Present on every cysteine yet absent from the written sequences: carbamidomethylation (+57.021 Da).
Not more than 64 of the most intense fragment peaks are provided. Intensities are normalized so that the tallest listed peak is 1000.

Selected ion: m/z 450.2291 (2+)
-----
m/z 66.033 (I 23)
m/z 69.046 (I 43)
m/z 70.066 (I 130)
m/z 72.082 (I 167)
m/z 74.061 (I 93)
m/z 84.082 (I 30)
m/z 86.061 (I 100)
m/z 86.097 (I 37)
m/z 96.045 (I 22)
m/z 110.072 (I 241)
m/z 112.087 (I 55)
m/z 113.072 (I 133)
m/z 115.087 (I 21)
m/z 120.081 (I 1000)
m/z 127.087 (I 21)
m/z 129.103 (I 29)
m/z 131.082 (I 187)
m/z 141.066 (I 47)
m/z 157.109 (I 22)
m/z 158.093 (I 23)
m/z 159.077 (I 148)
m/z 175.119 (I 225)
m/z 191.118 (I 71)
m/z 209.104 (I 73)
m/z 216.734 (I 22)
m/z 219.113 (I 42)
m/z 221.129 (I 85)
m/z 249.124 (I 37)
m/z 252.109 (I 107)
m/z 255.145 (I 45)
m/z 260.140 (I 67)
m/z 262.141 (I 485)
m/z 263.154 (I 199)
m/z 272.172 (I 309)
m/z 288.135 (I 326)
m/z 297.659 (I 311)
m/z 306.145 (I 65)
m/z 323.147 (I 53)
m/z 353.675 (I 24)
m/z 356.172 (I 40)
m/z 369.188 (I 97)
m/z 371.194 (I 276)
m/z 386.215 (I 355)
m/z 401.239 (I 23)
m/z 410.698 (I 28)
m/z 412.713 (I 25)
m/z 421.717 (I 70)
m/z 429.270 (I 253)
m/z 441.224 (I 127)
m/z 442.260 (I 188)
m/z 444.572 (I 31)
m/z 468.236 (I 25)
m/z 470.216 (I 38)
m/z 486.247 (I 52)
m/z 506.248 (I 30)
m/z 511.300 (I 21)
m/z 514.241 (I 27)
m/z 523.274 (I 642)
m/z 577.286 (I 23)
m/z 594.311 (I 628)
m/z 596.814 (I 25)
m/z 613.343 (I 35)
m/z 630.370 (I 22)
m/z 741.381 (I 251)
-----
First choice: GTFAHNPR, near certain, 99%
PTMs: none
Calculated mass: 898.4409 Da
Precursor mass error: +3.0 ppm
Bonds covered: 7 of 7
Protein match: Nitrite oxidoreductase, alpha subunit (nxrA, A0A0S4KRS1)
Measured neutral mass: 898.444 Da
Order not fixed by the main ion series: none
Labelled peaks: {"imm(P)": 70.066, "imm(T)": 74.061, "imm(H)": 110.072, "imm(R-NH3)": 112.087, "imm(F)": 120.081, "a2+": 131.082, "b2-H2O+": 141.066, "y1-H2O+": 157.109, "y1-NH3+": 158.093, "b2+": 159.077, "y1+": 175.119, "internal-FA-CO": 191.118, "internal-AH": 209.104, "internal-FA": 219.113, "internal-TF-CO": 221.129, "internal-TF": 249.124, "internal-HN": 252.109, "y2-NH3+": 255.145, "y4++": 262.141, "y2+": 272.172, "b3-H2O+": 288.135, "y5++": 297.659, "b3+": 306.145, "internal-AHN": 323.147, "internal-FAH": 356.172, "y3-NH3+": 369.188, "y6++": 371.194, "y3+": 386.215, "y7-H2O++": 412.713, "y7++": 421.717, "p-H2O++": 441.224, "internal-FAHN": 470.216, "a5+": 486.247, "y4-NH3+": 506.248, "b5+": 514.241, "y4+": 523.274, "y5-NH3+": 577.286, "y5+": 594.311, "y6+": 741.381}

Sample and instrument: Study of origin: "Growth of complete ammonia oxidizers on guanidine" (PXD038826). The specimen is from Candidatus Nitrospira inopinata. The proteins were cleaved with trypsin. Tandem mass spectra were obtained on Q Exactive HF by means of HCD fragmentation.